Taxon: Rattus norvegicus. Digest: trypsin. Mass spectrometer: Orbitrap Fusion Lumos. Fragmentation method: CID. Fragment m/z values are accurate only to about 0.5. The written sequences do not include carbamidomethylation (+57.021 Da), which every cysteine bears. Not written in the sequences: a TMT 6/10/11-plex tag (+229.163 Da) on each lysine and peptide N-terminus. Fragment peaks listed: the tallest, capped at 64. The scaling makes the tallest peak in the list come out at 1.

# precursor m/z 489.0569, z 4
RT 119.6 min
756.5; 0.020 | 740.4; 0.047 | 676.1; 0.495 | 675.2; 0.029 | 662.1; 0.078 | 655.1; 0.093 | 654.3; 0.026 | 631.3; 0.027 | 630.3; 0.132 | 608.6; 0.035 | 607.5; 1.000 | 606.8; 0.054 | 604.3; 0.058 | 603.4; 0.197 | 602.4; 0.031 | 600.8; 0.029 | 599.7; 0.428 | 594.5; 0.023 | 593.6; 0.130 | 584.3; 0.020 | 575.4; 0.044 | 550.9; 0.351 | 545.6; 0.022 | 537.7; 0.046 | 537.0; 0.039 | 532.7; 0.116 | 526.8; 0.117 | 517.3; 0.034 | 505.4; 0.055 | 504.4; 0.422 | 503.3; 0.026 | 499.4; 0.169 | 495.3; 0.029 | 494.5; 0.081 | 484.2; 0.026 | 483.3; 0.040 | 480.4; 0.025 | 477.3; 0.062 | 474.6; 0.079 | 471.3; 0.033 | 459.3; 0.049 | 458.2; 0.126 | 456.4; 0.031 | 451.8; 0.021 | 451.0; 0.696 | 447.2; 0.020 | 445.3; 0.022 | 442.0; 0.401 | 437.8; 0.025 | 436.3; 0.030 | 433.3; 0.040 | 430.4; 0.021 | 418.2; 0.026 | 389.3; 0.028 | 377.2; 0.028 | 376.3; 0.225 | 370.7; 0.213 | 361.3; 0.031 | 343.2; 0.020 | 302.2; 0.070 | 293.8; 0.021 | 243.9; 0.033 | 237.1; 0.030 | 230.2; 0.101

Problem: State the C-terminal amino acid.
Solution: Lysine, symbol K.

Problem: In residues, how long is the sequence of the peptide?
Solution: It has 11 residues.

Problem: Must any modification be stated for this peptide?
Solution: No, nothing to report.

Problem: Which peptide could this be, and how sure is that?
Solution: LDGDKLIHVQK
Assignment confidence: 99%
Also possible: none found

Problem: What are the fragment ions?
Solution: y(1) +K 376.3, y(2) +Q 504.4, y(3) +V 603.4, y(4) +H 740.4, y(4) 2+ 370.7, y(7) 3+ +KLI 442.0, y(9) 3+ +GD 499.4, b(1) +L 343.2, b(2) +D 458.2, b(4) +GD 630.3, b(5) 2+ +K 494.5, b(6) 2+ +L 550.9, b(7) 2+ +I 607.5, b(8) 2+ +H 676.1, b(8) 3+ 451.0, b(10) 3+ +VQ 526.8, y(1) 13C 377.2, b(2) 13C 459.3, y(2) 13C 505.4, y(3) 13C 604.3, b(4) 13C 631.3